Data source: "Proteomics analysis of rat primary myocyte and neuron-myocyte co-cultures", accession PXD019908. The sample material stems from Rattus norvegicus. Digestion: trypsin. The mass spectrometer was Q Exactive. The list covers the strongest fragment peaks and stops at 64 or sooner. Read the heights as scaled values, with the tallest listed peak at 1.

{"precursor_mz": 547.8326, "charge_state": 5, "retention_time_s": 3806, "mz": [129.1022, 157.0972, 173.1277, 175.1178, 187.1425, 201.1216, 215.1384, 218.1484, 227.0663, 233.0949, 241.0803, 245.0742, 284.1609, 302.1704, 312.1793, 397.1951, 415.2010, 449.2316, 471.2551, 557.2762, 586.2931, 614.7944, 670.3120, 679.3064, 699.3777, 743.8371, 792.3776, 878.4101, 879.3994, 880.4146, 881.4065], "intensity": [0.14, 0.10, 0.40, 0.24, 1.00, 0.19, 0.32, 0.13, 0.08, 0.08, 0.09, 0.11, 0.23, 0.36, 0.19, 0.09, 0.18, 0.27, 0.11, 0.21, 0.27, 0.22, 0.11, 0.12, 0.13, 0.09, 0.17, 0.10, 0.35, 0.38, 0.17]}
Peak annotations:
173.1277: a2
175.1178: y1
187.1425: int(LT-CO)
201.1216: b2
215.1384: int(LT)
227.0663: int(ED-H2O)
233.0949: int(TM)
245.0742: int(ED)
284.1609: b3-H2O
302.1704: b3
312.1793: y2
415.2010: b4-H2O
449.2316: y3
471.2551: y7²⁺
557.2762: y9²⁺
586.2931: y4
614.7944: y10²⁺
670.3120: y11-H2O²⁺
679.3064: y11²⁺
699.3777: y5
743.8371: y12²⁺
Putative peptide: SLTMVEDNDDEEEDGDELLHHHR
Assignment confidence: 99%
Modified residues: none
Chemical formula: C110H167N33O47S
Calculated monoisotopic mass: 2734.1413 Da
Precursor mass error: -5.4 ppm
Share of listed intensity explained: 74%
Bonds covered: 12 of 22
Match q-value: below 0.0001
Measured neutral mass: 2734.127 Da